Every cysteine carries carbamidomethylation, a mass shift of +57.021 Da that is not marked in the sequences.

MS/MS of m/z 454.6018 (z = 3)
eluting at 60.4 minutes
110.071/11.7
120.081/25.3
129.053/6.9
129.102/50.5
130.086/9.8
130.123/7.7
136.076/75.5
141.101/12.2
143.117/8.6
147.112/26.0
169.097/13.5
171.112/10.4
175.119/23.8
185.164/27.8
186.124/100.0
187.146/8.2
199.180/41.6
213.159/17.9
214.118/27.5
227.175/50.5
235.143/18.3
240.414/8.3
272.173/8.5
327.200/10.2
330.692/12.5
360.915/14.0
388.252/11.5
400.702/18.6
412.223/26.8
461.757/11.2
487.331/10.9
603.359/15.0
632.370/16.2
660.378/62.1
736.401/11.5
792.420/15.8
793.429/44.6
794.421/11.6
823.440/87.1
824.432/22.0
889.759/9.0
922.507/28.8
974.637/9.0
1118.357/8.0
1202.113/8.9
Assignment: NVLLVYGGGSVKR
Confidence in the match: 99%
Modified residues: none; Formula: C61H104N18O17; Backbone bonds with an ion: 7 of 12; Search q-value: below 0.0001; Protein match: YugJ (BATR1942_13530, A0ABN3ZCA4); Protein positions: 32-44; Taxon: Bacillus atrophaeus
Interpreted peaks:
110.071/11.7 <?>
120.081/25.3 <?>
129.053/6.9 <?>
129.102/50.5 <?>
130.086/9.8 <?>
130.123/7.7 <?>
136.076/75.5 <imm(Y)>
141.101/12.2 <?>
143.117/8.6 <?>
147.112/26.0 <?>
169.097/13.5 <?>
171.112/10.4 <?>
175.119/23.8 <y1>
185.164/27.8 <internal-VL-CO>
186.124/100.0 <a2>
187.146/8.2 <?>
199.180/41.6 <internal-LL-CO>
213.159/17.9 <internal-VL>
214.118/27.5 <b2>
227.175/50.5 <internal-LL>
235.143/18.3 <?>
240.414/8.3 <?>
272.173/8.5 <?>
327.200/10.2 <b3>
330.692/12.5 <y7 2+>
360.915/14.0 <?>
388.252/11.5 <?>
400.702/18.6 <?>
412.223/26.8 <y8 2+>
461.757/11.2 <y9 2+>
487.331/10.9 <?>
603.359/15.0 <y6>
632.370/16.2 <?>
660.378/62.1 <y7>
736.401/11.5 <?>
792.420/15.8 <?>
793.429/44.6 <?>
794.421/11.6 <?>
823.440/87.1 <y8>
824.432/22.0 <?>
889.759/9.0 <?>
922.507/28.8 <y9>
974.637/9.0 <?>
1118.357/8.0 <?>
1202.113/8.9 <?>

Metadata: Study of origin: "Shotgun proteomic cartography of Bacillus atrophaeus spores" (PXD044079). The origin of the sample is Bacillus atrophaeus ATCC 9372. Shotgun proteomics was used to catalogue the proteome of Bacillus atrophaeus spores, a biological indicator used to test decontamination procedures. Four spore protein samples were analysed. Enzyme used for proteolysis: trypsin. Spectra were acquired on Q Exactive HF.